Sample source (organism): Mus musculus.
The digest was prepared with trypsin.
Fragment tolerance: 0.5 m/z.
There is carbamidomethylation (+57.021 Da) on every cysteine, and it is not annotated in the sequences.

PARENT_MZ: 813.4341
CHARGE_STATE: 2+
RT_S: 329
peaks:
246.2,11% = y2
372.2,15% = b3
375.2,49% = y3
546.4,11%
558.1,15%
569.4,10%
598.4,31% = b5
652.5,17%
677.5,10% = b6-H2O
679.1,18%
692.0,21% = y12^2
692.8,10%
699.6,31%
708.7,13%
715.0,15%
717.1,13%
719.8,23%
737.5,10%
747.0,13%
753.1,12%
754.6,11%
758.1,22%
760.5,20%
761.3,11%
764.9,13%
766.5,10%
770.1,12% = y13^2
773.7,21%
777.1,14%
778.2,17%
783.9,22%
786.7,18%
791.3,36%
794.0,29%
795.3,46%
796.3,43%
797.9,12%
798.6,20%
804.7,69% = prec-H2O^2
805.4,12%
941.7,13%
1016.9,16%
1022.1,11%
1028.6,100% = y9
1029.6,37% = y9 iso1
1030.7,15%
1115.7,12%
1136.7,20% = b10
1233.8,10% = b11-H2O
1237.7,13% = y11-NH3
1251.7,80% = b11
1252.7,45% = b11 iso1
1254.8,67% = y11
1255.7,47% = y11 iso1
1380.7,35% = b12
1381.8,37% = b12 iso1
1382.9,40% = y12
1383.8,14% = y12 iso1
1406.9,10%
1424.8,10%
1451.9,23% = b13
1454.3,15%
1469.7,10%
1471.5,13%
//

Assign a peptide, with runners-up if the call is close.
SRKPEPVQTLDEAR
Est. probability: 99%